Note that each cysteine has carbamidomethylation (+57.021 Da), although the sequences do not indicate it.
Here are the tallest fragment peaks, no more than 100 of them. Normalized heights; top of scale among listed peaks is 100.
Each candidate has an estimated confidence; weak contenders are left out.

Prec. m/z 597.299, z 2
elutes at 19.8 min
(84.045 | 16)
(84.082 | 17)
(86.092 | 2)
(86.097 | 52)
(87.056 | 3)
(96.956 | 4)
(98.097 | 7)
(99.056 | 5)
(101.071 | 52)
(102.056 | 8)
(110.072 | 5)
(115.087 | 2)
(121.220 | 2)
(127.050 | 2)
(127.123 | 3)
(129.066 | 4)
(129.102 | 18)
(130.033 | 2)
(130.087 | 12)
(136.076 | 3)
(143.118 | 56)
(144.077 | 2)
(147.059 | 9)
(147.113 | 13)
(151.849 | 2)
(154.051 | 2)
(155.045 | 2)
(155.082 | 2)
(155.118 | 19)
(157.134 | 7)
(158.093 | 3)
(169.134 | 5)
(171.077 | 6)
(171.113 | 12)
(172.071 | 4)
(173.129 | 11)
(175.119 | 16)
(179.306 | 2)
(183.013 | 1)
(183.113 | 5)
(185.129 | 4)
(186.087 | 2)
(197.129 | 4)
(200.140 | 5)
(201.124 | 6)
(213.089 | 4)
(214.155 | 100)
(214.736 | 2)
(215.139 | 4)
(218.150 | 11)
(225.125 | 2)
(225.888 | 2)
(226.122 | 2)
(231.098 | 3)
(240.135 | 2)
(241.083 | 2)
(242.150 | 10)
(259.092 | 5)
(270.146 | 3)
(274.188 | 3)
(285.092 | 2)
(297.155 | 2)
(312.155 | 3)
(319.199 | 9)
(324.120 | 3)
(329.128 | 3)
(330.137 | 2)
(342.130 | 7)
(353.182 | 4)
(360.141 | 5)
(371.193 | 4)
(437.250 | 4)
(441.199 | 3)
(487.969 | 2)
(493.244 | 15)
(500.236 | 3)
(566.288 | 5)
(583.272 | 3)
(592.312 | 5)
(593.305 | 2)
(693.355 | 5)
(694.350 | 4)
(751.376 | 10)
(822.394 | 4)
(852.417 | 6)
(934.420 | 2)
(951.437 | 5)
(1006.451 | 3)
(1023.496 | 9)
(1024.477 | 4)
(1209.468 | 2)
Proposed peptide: GIGNTGQEYVR (99%)
Formula: C50H80N16O18
Theoretical neutral mass: 1192.5836 Da
Cleavages seen: 8 of 10
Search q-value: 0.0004
Order not fixed by the main ion series: G1-I2, G3-N4
Fragment ions: imm. E-H2O (84.045), imm. L/I (86.097), imm. N (87.056), imm. Q (101.071), imm. E (102.056), imm. Y (136.076), a2 (143.118), y1-NH3 (158.093), b2 (171.113), y1 (175.119), a3 (200.140), y2 (274.188), y3 (437.250), y4 (566.288), y5 (694.350), y6 (751.376), y7 (852.417), y9-NH3 (1006.451), y9 (1023.496)

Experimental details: The proteins had been digested by trypsin. Fragmentation was done with HCD.